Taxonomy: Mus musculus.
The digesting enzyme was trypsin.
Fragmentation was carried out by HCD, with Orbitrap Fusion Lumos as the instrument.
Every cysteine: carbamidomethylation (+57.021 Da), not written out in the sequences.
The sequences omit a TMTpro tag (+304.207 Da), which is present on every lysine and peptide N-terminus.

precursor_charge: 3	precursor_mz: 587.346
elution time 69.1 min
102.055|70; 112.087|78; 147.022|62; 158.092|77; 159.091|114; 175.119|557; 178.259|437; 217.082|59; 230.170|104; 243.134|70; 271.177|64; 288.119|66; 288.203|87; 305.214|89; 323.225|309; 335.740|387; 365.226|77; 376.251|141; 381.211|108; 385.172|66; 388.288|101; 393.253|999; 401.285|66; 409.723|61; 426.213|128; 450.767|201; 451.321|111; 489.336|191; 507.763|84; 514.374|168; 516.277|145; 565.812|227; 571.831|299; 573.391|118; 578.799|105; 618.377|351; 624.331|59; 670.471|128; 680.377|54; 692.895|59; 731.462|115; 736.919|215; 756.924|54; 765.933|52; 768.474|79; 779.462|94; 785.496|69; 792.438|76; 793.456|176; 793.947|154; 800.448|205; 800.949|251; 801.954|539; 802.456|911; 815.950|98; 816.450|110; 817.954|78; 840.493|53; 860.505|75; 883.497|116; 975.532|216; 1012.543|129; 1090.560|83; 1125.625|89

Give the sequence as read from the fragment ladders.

A precursor at m/z 587.346 with charge 3+ means a neutral mass of 1759.016 Da.

y ladder (C-terminus first), start = water + proton (19.018):
y1 175.119: +156.101 = R
y2 288.203: +113.084 = L/I
y3 401.285: +113.082 = L/I
y4 514.374: +113.089 = L/I
y5 670.471: +156.097 = R
y6 785.496: +115.025 = D
From the end of the y ladder to the whole peptide (MH+): 974.53 = an open gap

Beginning at a proton (1.007), read the b ions from the N-terminus:
b1 376.251: +375.244 = A with the terminal +304.21
b2 489.336: +113.085 = L/I
b3 618.377: +129.041 = E
b4 731.462: +113.085 = L/I
b5 860.505: +129.043 = E
b6 975.532: +115.027 = perhaps D
b7 1090.560: +115.028 = D

These singly charged ions give only part of the sequence: ALELE[115.027]DRLLLR. Any L could be I.

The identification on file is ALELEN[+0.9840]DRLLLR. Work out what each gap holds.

N[+0.9840] weighs 115.027, for the gap of 115.027.
Peptide mass: 1759.016 Da (calculated).

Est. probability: 99%
Peak annotations: {"175.12": "y1+", "288.20": "y2+", "401.29": "y3+", "514.37": "y4+", "670.47": "y5+", "335.74": "y5++", "785.50": "y6+", "393.25": "y6++", "450.77": "y7++", "571.83": "y9++", "692.90": "y11++", "376.25": "b1+", "489.34": "b2+", "618.38": "b3+", "731.46": "b4+", "860.51": "b5+", "975.53": "b6+", "1090.56": "b7+", "680.38": "b9++", "736.92": "b10++", "793.46": "b11++", "158.09": "y1-NH3+", "271.18": "y2-NH3+", "768.47": "y6-NH3+", "883.50": "y7-NH3+", "1012.54": "y8-NH3+", "1125.63": "y9-NH3+", "243.13": "internal-LE", "102.06": "Imm-E", "112.09": "Imm-R-NH3", "305.21": "tag ion"}